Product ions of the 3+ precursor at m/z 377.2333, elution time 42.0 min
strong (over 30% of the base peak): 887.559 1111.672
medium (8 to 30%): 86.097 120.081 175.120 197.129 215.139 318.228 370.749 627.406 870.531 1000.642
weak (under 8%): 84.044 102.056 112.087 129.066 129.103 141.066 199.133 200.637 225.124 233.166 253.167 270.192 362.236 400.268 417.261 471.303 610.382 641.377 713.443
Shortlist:
- ELFIRAPKR	99%
Modified residues: none | Elemental formula: C52H88N16O12 | Theoretical neutral mass: 1128.6768 Da | Precursor error: +1.2 ppm | Bond coverage: 7 of 8 | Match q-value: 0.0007 | Taxon: Homo sapiens | Order taken from the database: P7-K8
Marked peaks:
175.120 → y1
400.268 → y3
200.637 → y3^2
471.303 → y4
627.406 → y5
370.749 → y6^2
887.559 → y7
1000.642 → y8
610.382 → y5-17
362.236 → y6-17^2
870.531 → y7-17
225.124 → b2-18
641.377 → b5-18
102.056 → a1
215.139 → a2
270.192 → IR internal
417.261 → FIR internal
84.044 → imm(E-18)
86.097 → imm(L/I)
112.087 → imm(R-17)
120.081 → imm(F)

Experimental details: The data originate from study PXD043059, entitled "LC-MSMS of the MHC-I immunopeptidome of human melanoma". The sample was sourced from Homo sapiens. Experimental condition: extract: MHC class I immunoprecipitated peptides. There was no protease digestion in this experiment. Instrument for these spectra: orbitrap.